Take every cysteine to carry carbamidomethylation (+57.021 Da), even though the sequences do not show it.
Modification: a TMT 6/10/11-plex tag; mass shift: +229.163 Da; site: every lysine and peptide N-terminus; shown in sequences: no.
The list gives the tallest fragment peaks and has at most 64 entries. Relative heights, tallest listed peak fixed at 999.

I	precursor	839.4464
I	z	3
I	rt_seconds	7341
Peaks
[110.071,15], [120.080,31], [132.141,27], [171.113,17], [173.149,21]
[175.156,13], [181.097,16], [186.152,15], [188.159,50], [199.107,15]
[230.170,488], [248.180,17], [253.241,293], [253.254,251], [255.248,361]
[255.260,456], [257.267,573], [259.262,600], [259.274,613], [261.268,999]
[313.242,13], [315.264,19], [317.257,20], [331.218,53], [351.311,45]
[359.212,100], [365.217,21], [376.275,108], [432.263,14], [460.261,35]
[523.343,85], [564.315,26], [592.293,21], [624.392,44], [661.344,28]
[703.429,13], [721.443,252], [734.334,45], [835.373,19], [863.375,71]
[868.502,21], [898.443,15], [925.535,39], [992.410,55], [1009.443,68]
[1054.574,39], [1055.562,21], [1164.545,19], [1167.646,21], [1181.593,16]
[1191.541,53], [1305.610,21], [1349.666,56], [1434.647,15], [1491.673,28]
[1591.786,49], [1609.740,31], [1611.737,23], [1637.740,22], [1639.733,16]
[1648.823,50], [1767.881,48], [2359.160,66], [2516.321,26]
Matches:
#1 ETCNEEKIEGFPTFK | very high
Mods: only the fixed ones
Elemental formula: C104[13C]12H181N22[15N]3O34S
Share of listed intensity explained: 26%
Bond coverage: 13 of 14
Taxon: Mytilus galloprovincialis
Peak identities:
- tag ion, 230.170
- y(4)+, 721.443
- y(1)+, 376.275
- b(1)+, 359.212
- y(2)+, 523.343
- b(5)+, 863.375
- b(7)+, 1349.666
- b(6)+, 992.410
- a(1)+, 331.218
- b(10)+, 1648.823
- b(9)+, 1591.786
- b(4)+, 734.334
- y(3)+, 624.392
- y(7)+, 1054.574
- y(6)+, 925.535
- b(2)+, 460.261
- immonium F, 120.080
- parent+, 2516.321
- y(8)+, 1167.646
- y(5)+, 868.502
- a(3)+, 592.293
- b(11)++, 898.443
- a(2)+, 432.263
- y(4)-H2O+, 703.429

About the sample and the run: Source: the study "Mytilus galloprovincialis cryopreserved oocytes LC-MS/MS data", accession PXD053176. The sample comes from Mytilus galloprovincialis. Recorded for this sample: material: oocytes; multiplexed conditions: seawater control, DMSO 1.5 M, ethylene glycol 1.5 M, each cryoprotectant with flash freezing or monitored slow freezing; fraction: 5. Cleaved with trypsin. The data come from LTQ Orbitrap Elite.